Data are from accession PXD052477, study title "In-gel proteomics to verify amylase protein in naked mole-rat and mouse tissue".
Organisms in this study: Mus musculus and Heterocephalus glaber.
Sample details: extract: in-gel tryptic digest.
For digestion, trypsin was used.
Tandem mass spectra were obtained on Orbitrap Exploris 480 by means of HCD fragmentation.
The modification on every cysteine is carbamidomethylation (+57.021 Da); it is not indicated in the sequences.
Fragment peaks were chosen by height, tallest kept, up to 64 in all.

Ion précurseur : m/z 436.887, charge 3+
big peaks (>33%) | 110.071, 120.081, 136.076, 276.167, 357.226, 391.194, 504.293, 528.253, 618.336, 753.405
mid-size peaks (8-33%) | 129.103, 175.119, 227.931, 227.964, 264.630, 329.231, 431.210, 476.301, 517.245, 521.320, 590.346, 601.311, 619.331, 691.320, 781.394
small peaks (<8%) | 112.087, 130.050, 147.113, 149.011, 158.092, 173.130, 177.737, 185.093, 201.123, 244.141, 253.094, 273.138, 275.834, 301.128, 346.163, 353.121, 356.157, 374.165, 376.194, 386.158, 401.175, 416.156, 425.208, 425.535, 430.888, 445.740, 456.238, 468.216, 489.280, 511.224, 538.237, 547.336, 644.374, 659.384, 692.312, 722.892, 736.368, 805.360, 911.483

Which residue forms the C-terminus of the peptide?
Residue: arginine (R).

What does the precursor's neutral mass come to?
The m/z less the proton mass (1.00728), all multiplied by 3, is 1307.639 Da.

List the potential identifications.
RSLFNYHDTR - 99%

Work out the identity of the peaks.
y1 (175.119) | y2 (276.167) | y3 (391.194) | y4 (528.253) | y4++ (264.630) | y5 (691.320) | y5++ (346.163) | y6 (805.360) | b2 (244.141) | b3 (357.226) | b4 (504.293) | b5 (618.336) | b6 (781.394) | b8++ (517.245) | y1-NH3 (158.092) | y3-NH3 (374.165) | y4-NH3 (511.224) | b5-NH3 (601.311) | a3 (329.231) | a4 (476.301) | a5 (590.346) | a6 (753.405) | p-H2O+++ (430.888) | p-NH3+++ (431.210) | int(SL-CO) (173.130) | int(SL) (201.123) | int(HD) (253.094) | int(YH) (301.128) | int(YHD) (416.156) | Imm-H (110.071) | Imm-R-NH3 (112.087) | Imm-F (120.081) | Imm-Y (136.076)

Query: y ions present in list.
y1, y2, y3, y4, y5 and y6.

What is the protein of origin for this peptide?
Septin-11 (Septin11, Q8C1B7, Mus musculus), residues 137 to 146 (other genes whose proteins hold it: 2).